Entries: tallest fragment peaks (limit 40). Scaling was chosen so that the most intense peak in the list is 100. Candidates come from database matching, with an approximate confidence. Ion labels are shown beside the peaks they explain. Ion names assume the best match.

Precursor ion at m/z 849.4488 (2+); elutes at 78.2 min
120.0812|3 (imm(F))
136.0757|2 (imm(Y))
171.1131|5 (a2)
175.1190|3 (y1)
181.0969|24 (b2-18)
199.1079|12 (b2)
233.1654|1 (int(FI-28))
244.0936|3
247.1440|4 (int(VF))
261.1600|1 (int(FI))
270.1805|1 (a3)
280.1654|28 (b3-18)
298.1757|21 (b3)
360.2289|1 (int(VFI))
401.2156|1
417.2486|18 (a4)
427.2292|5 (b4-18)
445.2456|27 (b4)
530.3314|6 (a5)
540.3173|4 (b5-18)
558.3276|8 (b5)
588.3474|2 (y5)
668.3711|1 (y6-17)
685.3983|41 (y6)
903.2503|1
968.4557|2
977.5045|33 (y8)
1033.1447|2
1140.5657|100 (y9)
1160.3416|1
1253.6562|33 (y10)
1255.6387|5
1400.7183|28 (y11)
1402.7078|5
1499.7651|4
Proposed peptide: PTVFIYEYPSLNVR 99%
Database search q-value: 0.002
From protein: AT05261p (CG31652, Q58CJ1)
Residues: 106-119
Measured neutral mass: 1696.883 Da

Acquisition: Derived from Drosophila melanogaster. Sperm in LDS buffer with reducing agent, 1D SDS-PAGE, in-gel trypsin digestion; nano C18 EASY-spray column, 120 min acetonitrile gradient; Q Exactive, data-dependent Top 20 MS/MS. Sample details: strain: w1118; material: sperm from seminal vesicles; time: 7 days old; medium: cornmeal medium. Proteins were subjected to digestion with trypsin. These spectra were measured on Q Exactive.